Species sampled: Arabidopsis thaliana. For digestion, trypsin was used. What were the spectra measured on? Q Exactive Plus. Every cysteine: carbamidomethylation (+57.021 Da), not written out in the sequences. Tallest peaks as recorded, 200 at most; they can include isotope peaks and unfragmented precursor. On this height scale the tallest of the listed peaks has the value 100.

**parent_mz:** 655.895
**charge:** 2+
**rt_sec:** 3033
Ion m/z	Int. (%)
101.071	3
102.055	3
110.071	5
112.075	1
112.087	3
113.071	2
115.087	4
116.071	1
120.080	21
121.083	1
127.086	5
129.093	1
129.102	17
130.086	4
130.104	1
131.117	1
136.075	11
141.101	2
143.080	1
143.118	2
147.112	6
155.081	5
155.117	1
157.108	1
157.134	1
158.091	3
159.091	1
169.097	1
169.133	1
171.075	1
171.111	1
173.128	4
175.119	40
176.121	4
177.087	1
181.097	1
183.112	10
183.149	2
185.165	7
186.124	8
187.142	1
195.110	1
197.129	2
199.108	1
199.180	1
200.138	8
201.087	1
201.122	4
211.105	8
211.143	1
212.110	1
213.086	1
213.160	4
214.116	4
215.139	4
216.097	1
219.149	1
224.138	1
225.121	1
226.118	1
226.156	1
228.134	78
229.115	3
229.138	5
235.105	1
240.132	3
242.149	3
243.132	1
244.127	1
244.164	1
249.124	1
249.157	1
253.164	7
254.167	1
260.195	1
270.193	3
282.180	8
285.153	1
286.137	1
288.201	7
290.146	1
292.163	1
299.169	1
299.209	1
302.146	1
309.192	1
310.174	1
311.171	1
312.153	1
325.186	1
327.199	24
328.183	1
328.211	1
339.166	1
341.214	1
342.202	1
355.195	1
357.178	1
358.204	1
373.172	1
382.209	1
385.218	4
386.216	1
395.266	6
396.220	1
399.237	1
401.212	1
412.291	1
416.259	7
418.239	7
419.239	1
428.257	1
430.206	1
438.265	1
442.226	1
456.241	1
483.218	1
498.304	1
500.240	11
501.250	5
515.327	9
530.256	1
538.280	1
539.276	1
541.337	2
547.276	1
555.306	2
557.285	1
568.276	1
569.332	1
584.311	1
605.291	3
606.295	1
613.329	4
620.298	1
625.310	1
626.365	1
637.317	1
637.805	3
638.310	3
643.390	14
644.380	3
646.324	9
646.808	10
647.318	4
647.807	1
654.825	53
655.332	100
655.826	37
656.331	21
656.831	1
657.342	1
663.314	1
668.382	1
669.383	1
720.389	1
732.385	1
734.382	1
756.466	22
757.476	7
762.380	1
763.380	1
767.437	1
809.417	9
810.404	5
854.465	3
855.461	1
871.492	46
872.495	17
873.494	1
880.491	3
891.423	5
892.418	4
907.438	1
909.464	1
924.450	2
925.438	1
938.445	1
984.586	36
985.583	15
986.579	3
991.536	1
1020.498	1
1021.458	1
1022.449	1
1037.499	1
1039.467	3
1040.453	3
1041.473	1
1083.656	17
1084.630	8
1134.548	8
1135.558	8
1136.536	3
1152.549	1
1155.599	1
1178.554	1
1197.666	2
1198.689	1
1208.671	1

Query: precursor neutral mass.
1309.775 Da, found by subtracting 1.00728 from the m/z and multiplying the difference by 2.

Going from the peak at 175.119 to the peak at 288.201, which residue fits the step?
Spacing 113.082 -> leucine or isoleucine (L/I), residue mass 113.084.

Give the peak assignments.
y1 +R 175.119, y2 +I 288.201, y3 +Q 416.259, y4 +V 515.327, y5 +Q 643.390, y6 +L 756.466, y7 +D 871.492, y8 +L 984.586, y9 +V 1083.656, y10 +N 1197.666, b2 +LN 228.134, b3 +V 327.199, b5 +LD 555.306, b6 +L 668.382, y1-H2O 157.108, y1-NH3 158.091, y2-H2O 270.193, y3-NH3 399.237, y4-NH3 498.304, y5-NH3 626.365, y7-NH3 854.465, b2-NH3 211.105, b3-H2O 309.192, b3-NH3 310.174, b5-NH3 538.280, a2 200.138, a3 299.209, internal-VL-CO 185.165, internal-NV-CO 186.124, internal-VL 213.160, internal-NV 214.116, internal-LQ 242.149, internal-VLD 328.183, internal-LQV 341.214, internal-LDL 342.202, internal-DLQ 357.178, internal-NVLD 442.226, internal-DLQV 456.241, imm(Q) 101.071, imm(R-NH3) 112.087, y1+i 176.121, b2-NH3+i 212.110, b2+i 229.138, b6+i 669.383, y6+i 757.476, y7-NH3+i 855.461, y7+i 872.495, y7+2i 873.494, y8+i 985.583, y8+2i 986.579

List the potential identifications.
{"LNVLDLQVQIR": 0.99}

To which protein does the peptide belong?
1,4-dihydroxy-2-naphthoyl-CoA synthase, peroxisomal (MENB, Q8GYN9), residues 158 to 168; it is shared, with other genes numbering 2.

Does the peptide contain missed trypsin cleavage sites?
No.

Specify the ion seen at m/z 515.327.
The identity of the m/z 515.327 peak is y4: the last 4 residues (VQIR), charge 1+.